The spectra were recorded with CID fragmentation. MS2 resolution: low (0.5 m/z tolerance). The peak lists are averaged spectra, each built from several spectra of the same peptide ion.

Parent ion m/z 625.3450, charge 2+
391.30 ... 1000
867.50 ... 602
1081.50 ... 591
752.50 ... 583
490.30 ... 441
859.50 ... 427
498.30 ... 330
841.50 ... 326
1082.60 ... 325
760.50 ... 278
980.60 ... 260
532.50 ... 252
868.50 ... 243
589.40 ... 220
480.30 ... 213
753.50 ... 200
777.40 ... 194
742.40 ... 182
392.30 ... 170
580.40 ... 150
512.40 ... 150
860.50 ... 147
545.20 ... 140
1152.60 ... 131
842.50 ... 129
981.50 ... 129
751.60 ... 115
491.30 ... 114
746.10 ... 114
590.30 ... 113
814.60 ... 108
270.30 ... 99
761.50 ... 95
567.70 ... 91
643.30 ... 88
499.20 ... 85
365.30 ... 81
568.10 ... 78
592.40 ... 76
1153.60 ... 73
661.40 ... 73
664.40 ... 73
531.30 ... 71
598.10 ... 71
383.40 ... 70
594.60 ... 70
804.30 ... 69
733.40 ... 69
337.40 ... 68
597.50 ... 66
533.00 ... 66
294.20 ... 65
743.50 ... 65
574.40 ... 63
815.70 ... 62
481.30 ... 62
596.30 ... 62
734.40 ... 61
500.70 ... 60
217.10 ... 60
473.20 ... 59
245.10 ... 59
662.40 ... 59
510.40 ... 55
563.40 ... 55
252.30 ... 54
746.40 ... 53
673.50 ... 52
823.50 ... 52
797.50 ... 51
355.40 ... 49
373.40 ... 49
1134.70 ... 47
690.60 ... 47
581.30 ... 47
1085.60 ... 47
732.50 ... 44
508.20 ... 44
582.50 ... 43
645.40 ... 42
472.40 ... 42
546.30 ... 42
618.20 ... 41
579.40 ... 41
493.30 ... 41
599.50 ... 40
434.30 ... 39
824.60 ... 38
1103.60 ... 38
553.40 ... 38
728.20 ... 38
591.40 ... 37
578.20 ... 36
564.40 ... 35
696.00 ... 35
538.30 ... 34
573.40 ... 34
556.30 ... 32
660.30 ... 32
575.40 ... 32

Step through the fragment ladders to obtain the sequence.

Precursor (2+) at m/z 625.3450: neutral mass 1248.675 Da.

y series | from C-terminus | start H2O + H+ (19.018):
y2 294.20: +275.18 = tentatively F + K/Q, or K/Q + M(+15.99), order unknown
y3 391.30: +97.10 = P
y4 490.30: +99.00 = V
y5 589.40: +99.10 = V
y6 752.50: +163.10 = Y
y7 867.50: +115.00 = D
y8 980.60: +113.10 = L/I
y9 1081.50: +100.90 = T
y10 1152.60: +71.10 = A
From the last y ion to the whole peptide (MH+): 97.08 = P

b ladder, starting at 1.007 for a proton, read from the N-terminus:
b? 270.30: +269.29 = tentatively L/I + R, order unknown
b? 383.40: +113.10 = L/I
b? 498.30: +114.90 = D
b? 661.40: +163.10 = Y
b? 760.50: +99.10 = V
b? 859.50: +99.00 = V
b? 1103.60: +244.10 = tentatively D + E, or F + P, or L/I + M, or M(+15.99) + P, order unknown
(MH+ - H2O) less the final b ion: 128.07 = K/Q

From b 1103.60, y 294.20 and the neutral mass: 147.11 = F

The peptide comes out as PATLDYVVPFK, calculated mass 1248.675 Da. Note that the steps do not separate L from I or K from Q.

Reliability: very high, 99%
Annotation: y3 at 391.30, y7 at 867.50, y9 at 1081.50, y6 at 752.50, y4 at 490.30, b8 at 859.50, b5 at 498.30, b8-H2O at 841.50, y9 isotope at 1082.60, b7 at 760.50, y8 at 980.60, y9-H2O 2+ at 532.50, y7 isotope at 868.50, y5 at 589.40, b5-H2O at 480.30, y6 isotope at 753.50, b7-H2O at 742.40, y3 isotope at 392.30, b8 isotope at 860.50, y10 at 1152.60, b8-H2O isotope at 842.50, y8 isotope at 981.50, y4 isotope at 491.30, y5 isotope at 590.30, b3 at 270.30, b7 isotope at 761.50, b6-H2O at 643.30, b5 isotope at 499.20, b4-H2O at 365.30, y10 isotope at 1153.60, b6 at 661.40, b4 at 383.40, y2 at 294.20, b7-H2O isotope at 743.50, b5-H2O isotope at 481.30, y10-H2O at 1134.70, b10-H2O at 1085.60, y4-H2O at 472.40, b10 at 1103.60